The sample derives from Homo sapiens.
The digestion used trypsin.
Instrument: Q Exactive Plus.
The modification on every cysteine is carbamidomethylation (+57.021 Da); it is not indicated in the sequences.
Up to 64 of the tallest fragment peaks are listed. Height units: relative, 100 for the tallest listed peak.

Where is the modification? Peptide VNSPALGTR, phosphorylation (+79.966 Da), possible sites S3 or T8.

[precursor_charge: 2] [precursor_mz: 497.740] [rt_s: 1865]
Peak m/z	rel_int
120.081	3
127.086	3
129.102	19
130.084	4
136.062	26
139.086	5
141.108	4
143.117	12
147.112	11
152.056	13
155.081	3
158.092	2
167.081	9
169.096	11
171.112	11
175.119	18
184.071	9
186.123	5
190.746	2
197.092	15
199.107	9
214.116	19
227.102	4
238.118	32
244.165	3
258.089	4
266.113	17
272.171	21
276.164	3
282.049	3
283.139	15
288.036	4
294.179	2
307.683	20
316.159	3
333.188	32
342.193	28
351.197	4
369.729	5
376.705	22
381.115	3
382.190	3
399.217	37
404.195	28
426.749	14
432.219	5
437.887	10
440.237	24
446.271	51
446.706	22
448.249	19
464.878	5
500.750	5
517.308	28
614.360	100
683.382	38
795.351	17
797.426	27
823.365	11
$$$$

It is on S3, making the peptide VNS(+79.97)PALGTR. y3 at 333.188, y4 at 446.271 and y6 at 614.360 will fit S3 but will not fit T8.

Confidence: 0.99
Interpreted peaks: 614.360 y6, 446.271 y4, 683.382 y7-H3PO4, 399.217 y8-H3PO4^2+, 333.188 y3, 517.308 y5, 342.193 y7-H3PO4^2+, 797.426 y8-H3PO4, 307.683 y6^2+, 214.116 b2, 175.119 y1, 283.139 b3-H3PO4, 197.092 b2-NH3, 143.117 internal LG-CO, 171.112 internal LG, 169.096 internal PA, 186.123 a2, 276.164 y2, 282.049 internal NS(+79.97), 381.115 b3, 316.159 y3-NH3, 158.092 y1-NH3